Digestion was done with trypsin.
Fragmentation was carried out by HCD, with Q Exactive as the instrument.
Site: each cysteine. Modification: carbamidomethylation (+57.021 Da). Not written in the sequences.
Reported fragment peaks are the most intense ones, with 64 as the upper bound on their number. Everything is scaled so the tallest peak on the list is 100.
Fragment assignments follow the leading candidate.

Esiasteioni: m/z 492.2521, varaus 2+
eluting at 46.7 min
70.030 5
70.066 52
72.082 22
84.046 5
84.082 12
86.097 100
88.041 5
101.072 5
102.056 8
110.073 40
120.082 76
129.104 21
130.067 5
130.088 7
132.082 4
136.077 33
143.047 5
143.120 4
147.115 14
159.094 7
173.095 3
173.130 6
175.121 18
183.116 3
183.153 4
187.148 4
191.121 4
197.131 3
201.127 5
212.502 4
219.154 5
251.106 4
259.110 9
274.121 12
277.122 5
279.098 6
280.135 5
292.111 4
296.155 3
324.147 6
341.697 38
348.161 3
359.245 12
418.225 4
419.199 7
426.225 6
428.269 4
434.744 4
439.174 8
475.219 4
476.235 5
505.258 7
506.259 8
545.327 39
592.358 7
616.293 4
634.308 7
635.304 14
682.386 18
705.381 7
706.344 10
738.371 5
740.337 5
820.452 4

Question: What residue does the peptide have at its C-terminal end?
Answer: Arginine, symbol R.

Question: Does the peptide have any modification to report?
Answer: The answer is no.

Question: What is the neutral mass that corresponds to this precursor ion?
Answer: 982.490 Da, where the mass equals 2 times (m/z − 1.00728).

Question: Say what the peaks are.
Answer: y1 +R (175.121); y3 +AL (359.245); y4 +W (545.327); y5 +H (682.386); y5^2 (341.697); b3 +DWH (439.174); y6-NH3^2 (426.225); a1 (88.041); a2 (274.121); imm. L/I (86.097); imm. H (110.073); imm. W (159.094)

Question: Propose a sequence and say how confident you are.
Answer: DWHWALR (confidence 0.90)

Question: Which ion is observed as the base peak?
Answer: The peak at m/z 86.097 comes from imm. L/I, that is, the immonium ion of leucine or isoleucine.

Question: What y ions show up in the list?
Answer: y1, y3, y4 and y5.